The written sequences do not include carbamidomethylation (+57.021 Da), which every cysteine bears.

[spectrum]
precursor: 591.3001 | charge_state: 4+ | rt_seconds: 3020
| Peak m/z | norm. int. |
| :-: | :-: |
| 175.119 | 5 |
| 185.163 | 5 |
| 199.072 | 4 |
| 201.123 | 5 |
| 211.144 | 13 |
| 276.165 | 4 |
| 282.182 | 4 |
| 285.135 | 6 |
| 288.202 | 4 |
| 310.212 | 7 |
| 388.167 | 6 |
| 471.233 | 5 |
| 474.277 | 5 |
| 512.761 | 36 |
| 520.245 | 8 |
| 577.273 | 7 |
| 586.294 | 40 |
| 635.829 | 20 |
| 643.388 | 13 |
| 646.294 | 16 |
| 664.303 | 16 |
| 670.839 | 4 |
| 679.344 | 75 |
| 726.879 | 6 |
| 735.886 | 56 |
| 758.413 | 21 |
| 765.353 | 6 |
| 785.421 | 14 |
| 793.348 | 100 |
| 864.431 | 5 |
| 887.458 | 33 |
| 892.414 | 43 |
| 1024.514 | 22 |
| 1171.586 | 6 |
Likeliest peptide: TRFDGSEVLSVFHEDLNQLR (confidence 0.99)
PTMs: none
Elemental formula: C103H160N30O34
Theoretical neutral mass: 2361.1713 Da
Cleavages seen: 14 of 19
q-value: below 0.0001
Protein: Peptidase M14 domain-containing protein (NEZAVI_LOCUS11112, A0A9P0MRF5)
Residues: 20-39
Measured neutral mass: 2361.171 Da
Stretches of unproven order: T1-D4, L16-Q18
Labelled peaks:
mz,ion
175.119,y1
201.123,int. LS
285.135,int. FH
288.202,y2
471.233,int. SVFH
512.761,y8++
520.245,b4
577.273,b5
586.294,y9++
635.829,y10++
643.388,y5
646.294,b6-H2O
664.303,b6
679.344,y11++
726.879,y12-H2O++
735.886,y12++
758.413,y6
765.353,a7
785.421,y13++
793.348,b7
887.458,y7
892.414,b8
1024.514,y8
1171.586,y9

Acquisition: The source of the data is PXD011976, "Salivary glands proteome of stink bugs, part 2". The sample originates from Nezara viridula. Experimental condition: material: salivary glands; sex and stage: mature female; extract: soluble protein extract, trypsin digest. Enzyme: trypsin. Mass spectrometer used: Q Exactive Plus.